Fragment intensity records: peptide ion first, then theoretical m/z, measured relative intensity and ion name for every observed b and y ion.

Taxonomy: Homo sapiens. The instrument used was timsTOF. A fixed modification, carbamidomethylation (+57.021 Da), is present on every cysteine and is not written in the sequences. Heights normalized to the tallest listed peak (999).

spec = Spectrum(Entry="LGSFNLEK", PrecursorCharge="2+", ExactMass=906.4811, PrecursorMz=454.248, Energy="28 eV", mz=[794.404, 737.383, 650.351, 632.340, 519.256, 503.282, 405.213, 389.239, 276.155, 258.145], relInt=[999, 322, 307, 424, 370, 611, 216, 801, 380, 512], assignment=["y7", "y6", "y5", "b6", "b5", "y4", "b4", "y3", "y2", "b3"])

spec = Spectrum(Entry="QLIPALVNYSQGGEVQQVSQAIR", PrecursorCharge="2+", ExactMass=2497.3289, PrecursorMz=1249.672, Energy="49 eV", mz=[1486.761, 1227.673, 1157.627, 1012.583, 929.516, 801.458, 735.476, 673.399, 636.408, 574.331, 523.324, 355.234, 242.150], relInt=[451, 344, 263, 188, 483, 596, 999, 274, 183, 612, 451, 516, 478], assignment=["y14", "b11", "y10", "b9", "y8", "y7", "b7", "y6", "b6", "y5", "b5", "b3", "b2"])

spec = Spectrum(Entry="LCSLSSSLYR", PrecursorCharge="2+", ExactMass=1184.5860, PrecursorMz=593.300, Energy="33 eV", mz=[1072.509, 912.479, 825.446, 712.362, 648.302, 625.330, 538.298, 474.238, 451.266, 361.154, 338.182, 274.122], relInt=[79, 999, 176, 376, 41, 450, 73, 69, 121, 239, 139, 158], assignment=["y9", "y8", "y7", "y6", "b6", "y5", "y4", "b4", "y3", "b3", "y2", "b2"])